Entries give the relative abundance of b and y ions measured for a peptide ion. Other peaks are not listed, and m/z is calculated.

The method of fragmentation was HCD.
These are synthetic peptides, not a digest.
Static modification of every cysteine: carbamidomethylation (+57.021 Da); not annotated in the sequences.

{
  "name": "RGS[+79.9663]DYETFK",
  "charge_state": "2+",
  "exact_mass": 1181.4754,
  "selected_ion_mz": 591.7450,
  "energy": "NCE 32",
  "mz": [147.113,214.130,294.181,395.229,496.155,524.271,659.219,687.335,788.261,802.362,889.309,1036.377],
  "I": [100,20,83,55,26,7,23,34,65,9,16,10],
  "assignment": ["y1","b2","y2","y3","b4","y4","b5","y5","b6","y6","b7","b8"]
}

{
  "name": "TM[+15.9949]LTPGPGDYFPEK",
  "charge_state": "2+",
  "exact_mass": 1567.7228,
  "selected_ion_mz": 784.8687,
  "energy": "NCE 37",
  "mz": [147.113,249.090,276.155,362.174,373.208,428.198,463.222,476.724,520.277,553.761,683.340,798.367,855.388,952.441,1009.463,1106.515,1207.563,1320.647],
  "I": [7,100,5,32,51,1,9,3,14,2,10,2,1,8,7,28,2,1],
  "assignment": ["y1","b2","y2","b3","y3","y7²⁺","b4","y8²⁺","y4","y10²⁺","y5","y6","y7","y8","y9","y10","y11","y12"]
}

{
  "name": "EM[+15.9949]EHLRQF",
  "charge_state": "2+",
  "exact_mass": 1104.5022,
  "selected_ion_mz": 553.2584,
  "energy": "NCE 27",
  "mz": [166.086,277.085,294.145,350.698,406.690,450.246,470.719,488.737,563.330,700.389,829.432],
  "I": [37,23,18,30,20,80,100,60,64,71,88],
  "assignment": ["y1","b2","y2","y5²⁺","b6²⁺","y3","b7²⁺","y7²⁺","y4","y5","y6"]
}

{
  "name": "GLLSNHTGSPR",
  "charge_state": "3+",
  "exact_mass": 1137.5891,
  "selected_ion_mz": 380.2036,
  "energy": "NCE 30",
  "mz": [171.113,175.119,272.172,327.670,359.204,362.193,384.691,416.225,428.207,484.749,517.273,654.332,768.375,855.407],
  "I": [29,22,13,49,6,2,24,66,57,66,100,31,16,14],
  "assignment": ["b2","y1","y2","y6²⁺","y3","b7²⁺","y7²⁺","y4","y8²⁺","y9²⁺","y5","y6","y7","y8"]
}

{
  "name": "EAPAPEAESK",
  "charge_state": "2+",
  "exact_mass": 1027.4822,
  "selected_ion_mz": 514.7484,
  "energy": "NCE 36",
  "mz": [147.113,201.087,234.145,298.140,330.664,363.187,414.709,434.225,563.267,595.272,660.320,731.357,828.410],
  "I": [8,6,14,12,32,2,9,14,8,2,100,19,16],
  "assignment": ["y1","b2","y2","b3","y6²⁺","y3","y8²⁺","y4","y5","b6","y6","y7","y8"]
}

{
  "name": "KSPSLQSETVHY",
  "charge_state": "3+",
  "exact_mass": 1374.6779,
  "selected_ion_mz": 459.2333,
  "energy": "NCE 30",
  "mz": [157.097,182.081,216.134,319.140,321.184,368.169,400.219,418.208,513.303,519.256,641.362,648.299,728.394,735.331,863.389],
  "I": [3,22,10,99,9,4,72,16,58,47,13,22,6,100,8],
  "assignment": ["b3²⁺","y1","b2","y2","b6²⁺","y6²⁺","b4","y3","b5","y4","b6","y5","b7","y6","y7"]
}

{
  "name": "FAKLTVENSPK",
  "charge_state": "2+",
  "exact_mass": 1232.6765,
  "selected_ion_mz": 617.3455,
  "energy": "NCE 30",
  "mz": [147.113,219.113,244.166,331.198,347.208,445.241,460.292,508.293,543.811,561.340,574.283,660.408,673.352,774.399,789.451,887.483,903.493,990.525,1015.578,1086.615],
  "I": [16,13,30,8,17,9,40,85,24,5,16,3,26,100,2,89,3,6,19,4],
  "assignment": ["y1","b2","y2","y3","b3","y4","b4","y9²⁺","y10²⁺","b5","y5","b6","y6","y7","b7","y8","b8","b9","y9","y10"]
}

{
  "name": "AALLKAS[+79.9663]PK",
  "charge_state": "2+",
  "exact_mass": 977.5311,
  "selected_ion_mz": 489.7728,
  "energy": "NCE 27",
  "mz": [143.081,147.113,244.166,256.166,305.652,362.194,369.250,411.164,418.736,454.254,482.201,497.345,568.382,610.296,723.380,735.380,836.464,907.501],
  "I": [32,11,98,82,3,15,16,9,100,48,25,3,5,73,89,8,46,6],
  "assignment": ["b2","y1","y2","b3","y5²⁺","y6²⁺","b4","y3","y7²⁺","y8²⁺","y4","b5","b6","y5","y6","b7","y7","y8"]
}

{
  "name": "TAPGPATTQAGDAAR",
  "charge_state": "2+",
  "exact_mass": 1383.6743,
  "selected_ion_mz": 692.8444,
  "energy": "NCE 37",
  "mz": [173.092,175.119,246.156,270.145,317.193,327.166,344.672,424.219,432.220,445.720,481.239,489.242,529.765,558.276,560.279,606.802,642.321,688.337,789.385,890.433,961.470,1058.522,1115.544,1212.597],
  "I": [12,21,5,14,67,10,1,6,5,1,4,42,57,14,62,60,3,51,91,100,43,37,56,18],
  "assignment": ["b2","y1","y2","b3","y3","b4","y7²⁺","b5","y4","y9²⁺","y10²⁺","y5","y11²⁺","y12²⁺","y6","y13²⁺","y14²⁺","y7","y8","y9","y10","y11","y12","y13"]
}

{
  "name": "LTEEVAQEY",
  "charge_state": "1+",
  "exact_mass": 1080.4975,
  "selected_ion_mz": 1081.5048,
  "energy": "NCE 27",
  "mz": [182.081,215.139,311.124,344.182,439.182,473.224,510.219,572.293,609.288,643.330,738.330,771.388,867.373,900.431],
  "I": [23,14,16,13,27,100,15,71,11,49,4,34,3,37],
  "assignment": ["y1","b2","y2","b3","y3","b4","y4","b5","y5","b6","y6","b7","y7","b8"]
}